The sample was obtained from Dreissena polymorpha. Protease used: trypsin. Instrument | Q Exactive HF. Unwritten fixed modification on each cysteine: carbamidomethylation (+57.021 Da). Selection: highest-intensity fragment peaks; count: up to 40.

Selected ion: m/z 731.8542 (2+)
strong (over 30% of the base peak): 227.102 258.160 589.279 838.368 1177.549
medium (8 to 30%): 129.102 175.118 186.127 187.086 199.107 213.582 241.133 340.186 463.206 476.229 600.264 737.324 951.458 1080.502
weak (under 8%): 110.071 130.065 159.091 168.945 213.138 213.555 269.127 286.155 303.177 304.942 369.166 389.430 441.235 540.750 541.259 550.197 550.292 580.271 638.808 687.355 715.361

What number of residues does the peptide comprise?
11 residues long.

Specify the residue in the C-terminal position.
Residue: arginine (R).

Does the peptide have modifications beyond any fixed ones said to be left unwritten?
No, there is none to report.

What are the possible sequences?
WVPEITHHCQR [99%]

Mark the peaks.
175.118 [y1]; 303.177 [y2]; 463.206 [y3]; 600.264 [y4]; 737.324 [y5]; 369.166 [y5++]; 838.368 [y6]; 951.458 [y7]; 476.229 [y7++]; 1080.502 [y8]; 540.750 [y8++]; 1177.549 [y9]; 589.279 [y9++]; 638.808 [y10++]; 286.155 [b2]; 580.271 [y9-H2O++]; 258.160 [a2]; 199.107 [internal PE-CO]; 227.102 [internal PE]; 340.186 [internal PEI]; 441.235 [internal PEIT]; 110.071 [Imm-H]; 159.091 [Imm-W]

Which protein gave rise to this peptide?
Small monomeric GTPase (DPMN_128980, A0A9D4H4Y2), residues 191 to 201.

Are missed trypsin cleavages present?
Zero missed sites.

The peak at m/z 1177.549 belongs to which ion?
The m/z 1177.549 peak is y9, meaning the last 9 residues (PEITHHCQR), charge 1+.